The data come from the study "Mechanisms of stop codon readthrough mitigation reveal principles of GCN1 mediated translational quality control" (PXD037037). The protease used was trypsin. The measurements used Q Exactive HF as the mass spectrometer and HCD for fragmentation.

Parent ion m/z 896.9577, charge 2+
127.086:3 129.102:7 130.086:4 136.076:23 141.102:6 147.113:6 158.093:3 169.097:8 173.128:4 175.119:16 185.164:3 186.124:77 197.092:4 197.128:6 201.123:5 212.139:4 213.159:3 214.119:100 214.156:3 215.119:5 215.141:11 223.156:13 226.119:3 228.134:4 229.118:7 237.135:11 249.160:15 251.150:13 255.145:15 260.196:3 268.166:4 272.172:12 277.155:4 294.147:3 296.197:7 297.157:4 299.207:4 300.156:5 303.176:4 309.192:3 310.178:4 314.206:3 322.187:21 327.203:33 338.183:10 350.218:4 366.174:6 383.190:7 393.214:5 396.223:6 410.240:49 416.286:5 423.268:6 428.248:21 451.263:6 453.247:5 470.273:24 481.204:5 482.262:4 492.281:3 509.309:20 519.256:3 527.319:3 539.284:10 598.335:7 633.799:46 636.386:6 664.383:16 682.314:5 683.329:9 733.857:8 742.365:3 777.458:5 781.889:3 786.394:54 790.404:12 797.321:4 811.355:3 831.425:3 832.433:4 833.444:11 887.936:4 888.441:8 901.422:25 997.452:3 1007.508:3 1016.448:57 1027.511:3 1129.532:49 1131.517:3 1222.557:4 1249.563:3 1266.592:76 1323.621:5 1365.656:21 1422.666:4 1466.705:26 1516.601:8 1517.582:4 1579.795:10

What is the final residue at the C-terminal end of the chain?
Arginine, written R.

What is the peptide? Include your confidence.
* NVLTVHIDDGMQPTPR (prob. 99%)

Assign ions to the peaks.
175.119 y1; 272.172 y2; 470.273 y4; 598.335 y5; 786.394 y7; 901.422 y8; 1016.448 y9; 1129.532 y10; 1266.592 y11; 633.799 y11++; 1365.656 y12; 683.329 y12++; 1466.705 y13; 733.857 y13++; 1579.795 y14; 790.404 y14++; 214.119 b2; 327.203 b3; 428.248 b4; 527.319 b5; 664.383 b6; 777.458 b7; 1007.508 b9; 158.093 y1-NH3; 255.145 y2-NH3; 453.247 y4-NH3; 1249.563 y11-NH3; 781.889 y14-NH3++; 831.425 y15-NH3++; 197.092 b2-NH3; 309.192 b3-H2O; 310.178 b3-NH3; 410.240 b4-H2O; 509.309 b5-H2O; 186.124 a2; 299.207 a3; 636.386 a6; 888.441 precursor-NH3++; 173.128 internal TV-CO; 185.164 internal VL-CO; 197.128 internal LT-H2O; 201.123 internal TV; 213.159 internal VL; 215.141 internal LT; 223.156 internal HI-CO; 226.119 internal QP; 229.118 internal ID; 237.135 internal VH; 251.150 internal HI; 296.197 internal VLT-H2O; 314.206 internal VLT; 338.183 internal TVH; 350.218 internal VHI; 481.204 internal HIDD

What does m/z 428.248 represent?
m/z 428.248 is labelled b4, which refers to the first 4 residues (NVLT), charge 1+.

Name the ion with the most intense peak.
You are looking at b2 at m/z 214.119, which corresponds to the first 2 residues (NV), charge 1+.